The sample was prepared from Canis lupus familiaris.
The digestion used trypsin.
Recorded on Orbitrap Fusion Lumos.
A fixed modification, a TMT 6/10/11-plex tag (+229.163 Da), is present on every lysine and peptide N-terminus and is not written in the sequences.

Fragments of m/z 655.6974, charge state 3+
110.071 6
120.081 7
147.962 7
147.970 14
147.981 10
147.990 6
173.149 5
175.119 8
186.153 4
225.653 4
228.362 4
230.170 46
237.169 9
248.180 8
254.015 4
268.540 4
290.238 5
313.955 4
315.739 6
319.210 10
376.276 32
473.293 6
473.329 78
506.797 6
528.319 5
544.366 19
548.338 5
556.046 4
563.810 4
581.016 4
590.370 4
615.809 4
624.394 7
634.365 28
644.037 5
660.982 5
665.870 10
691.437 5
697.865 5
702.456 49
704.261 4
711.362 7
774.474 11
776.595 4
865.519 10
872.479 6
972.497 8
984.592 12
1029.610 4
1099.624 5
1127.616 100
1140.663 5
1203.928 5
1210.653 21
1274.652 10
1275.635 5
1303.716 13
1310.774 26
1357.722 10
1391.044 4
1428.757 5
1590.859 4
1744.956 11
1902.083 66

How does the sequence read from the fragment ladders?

The precursor sits at m/z 655.6974 with charge 3+, so the neutral mass is 1964.070 Da.

y fragments, read from the C-terminus, starting with one water and one proton (19.018):
y1 376.276: +357.258 = K(+229.16)
y2 473.329: +97.053 = P
y3 544.366: +71.037 = A
y4 691.437: +147.071 = F
Between the last y ion and the whole peptide (MH+): 1273.64 = a gap of unknown composition

b ions read from the N-terminal end; the starting point is a proton (1.007):
b2 702.456: +701.449 = a gap, perhaps D + K(+229.16), after taking off the terminal +229.16
b3 865.519: +163.063 = Y
b5 1127.616: +262.097 = a gap, perhaps D + F, or M + M
b6 1274.652: +147.036 = M(+15.99)

Result: <gap 701.449>Y<gap 262.097>M[Oxidation]FAPK, incomplete where a mass is shown.

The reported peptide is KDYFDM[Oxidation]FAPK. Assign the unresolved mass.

Gap 701.449 -> [TMT6plex]-K[TMT6plex]D (701.448)
Gap 262.097 -> FD (262.095)
Whole peptide: calculated 1964.069 Da, measured 1964.070.

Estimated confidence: almost certain, 99%
Matched peaks:
376.276: y1
473.329: y2
237.169: y2++
544.366: y3
691.437: y4
702.456: b2
865.519: b3
506.797: b4++
1127.616: b5
1274.652: b6
711.362: b7++
774.474: y5-CH4SO
1210.653: b6-CH4SO
1357.722: b7-CH4SO
1428.757: b8-CH4SO
1099.624: a5
634.365: parent-CH4SO+++
120.081: imm F
230.170: whole tag